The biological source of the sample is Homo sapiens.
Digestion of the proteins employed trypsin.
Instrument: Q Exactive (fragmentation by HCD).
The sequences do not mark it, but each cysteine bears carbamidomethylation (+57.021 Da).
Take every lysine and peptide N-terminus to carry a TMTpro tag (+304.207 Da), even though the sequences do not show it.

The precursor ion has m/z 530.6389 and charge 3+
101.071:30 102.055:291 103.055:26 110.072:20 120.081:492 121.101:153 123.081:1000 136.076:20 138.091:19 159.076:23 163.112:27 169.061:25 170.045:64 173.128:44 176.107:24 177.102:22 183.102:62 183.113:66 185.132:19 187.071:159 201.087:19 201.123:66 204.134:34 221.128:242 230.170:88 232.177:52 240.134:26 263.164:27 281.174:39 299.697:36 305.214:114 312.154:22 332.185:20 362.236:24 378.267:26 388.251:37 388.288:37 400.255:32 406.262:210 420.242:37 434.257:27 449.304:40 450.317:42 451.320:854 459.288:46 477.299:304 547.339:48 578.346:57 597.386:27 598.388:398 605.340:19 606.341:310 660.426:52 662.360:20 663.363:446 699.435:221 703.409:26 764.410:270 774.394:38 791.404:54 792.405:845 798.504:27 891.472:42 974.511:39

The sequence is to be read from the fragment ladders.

Taking the precursor at m/z 530.6389 with its charge of 3+, we get a neutral mass of 1588.895 Da.

y-ion series, C-terminus onward, starting at 19.018 (water plus a proton):
y1 451.320: +432.302 = K(+304.21)
y2 598.388: +147.068 = F
y3 699.435: +101.047 = T
y4 798.504: +99.069 = V
From the last y ion to the whole peptide (MH+): 791.40 = a gap of unknown composition

b series (read from the N-terminus; start 1.007, a proton):
b1 406.262: +405.255 = T with the terminal +304.21
b2 477.299: +71.037 = A
b3 606.341: +129.042 = E
b4 663.363: +57.022 = G
b5 792.405: +129.042 = E
b6 891.472: +99.067 = V
From: last b ion; to: whole peptide (MH+ - H2O); difference: 680.42 = a gap of unknown composition

For the matched peptide, TAEGEVTFK, the calculated mass is 1588.896 Da.

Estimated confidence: almost certain
Annotation:
* 451.320 = y1
* 792.405 = b5
* 120.081 = Imm-F
* 663.363 = b4
* 598.388 = y2
* 606.341 = b3
* 477.299 = b2
* 102.055 = Imm-E
* 764.410 = a5
* 699.435 = y3
* 406.262 = b1
* 187.071 = internal EG
* 305.214 = intact tag
* 201.123 = internal VT
* 183.113 = internal VT-H2O
* 578.346 = a3
* 459.288 = b2-H2O
* 173.128 = internal VT-CO
* 891.472 = b6
* 449.304 = a2
* 974.511 = b7-H2O
* 774.394 = b5-H2O
* 299.697 = y2++
* 798.504 = y4
* 378.267 = a1
* 169.061 = internal EG-H2O
* 159.076 = internal EG-CO
* 201.087 = internal AE